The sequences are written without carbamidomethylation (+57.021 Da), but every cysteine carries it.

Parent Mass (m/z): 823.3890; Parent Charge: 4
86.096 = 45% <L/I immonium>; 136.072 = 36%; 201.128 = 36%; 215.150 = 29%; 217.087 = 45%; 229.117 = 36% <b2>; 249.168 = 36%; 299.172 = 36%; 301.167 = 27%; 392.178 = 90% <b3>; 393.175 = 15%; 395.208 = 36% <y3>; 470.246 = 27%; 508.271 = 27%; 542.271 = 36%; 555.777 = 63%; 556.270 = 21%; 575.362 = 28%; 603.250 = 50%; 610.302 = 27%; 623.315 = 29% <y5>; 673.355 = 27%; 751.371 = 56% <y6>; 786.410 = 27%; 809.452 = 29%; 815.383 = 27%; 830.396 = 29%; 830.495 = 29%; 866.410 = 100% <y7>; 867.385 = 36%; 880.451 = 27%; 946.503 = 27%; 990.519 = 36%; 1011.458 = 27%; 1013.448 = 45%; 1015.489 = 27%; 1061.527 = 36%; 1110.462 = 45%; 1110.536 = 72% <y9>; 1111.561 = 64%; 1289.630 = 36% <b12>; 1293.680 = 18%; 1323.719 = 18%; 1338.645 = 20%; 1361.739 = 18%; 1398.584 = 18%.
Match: DLYLASVFHATAFELDTDGNPFDQDIYGR
Confidence: 90%
Modified residues: none
Precursor mass error: +2.0 ppm
Explained intensity: 30%
Bonds covered: 8 of 28
Source protein: Serpin H1 (SERPINH1, P50454)
Protein positions: 345-373
Species: Homo sapiens
Measured neutral mass: 3289.527 Da
Order not shown by the fragments: D1-L2, L4-A12, F13-N20, P21-F22, D25-I26, Y27-R29

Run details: Species sampled: Homo sapiens. The sample: material: induced pluripotent stem cells; strain: 32R1-P32. The protease here was trypsin. The experiment used TripleTOF 5600 as its mass spectrometer.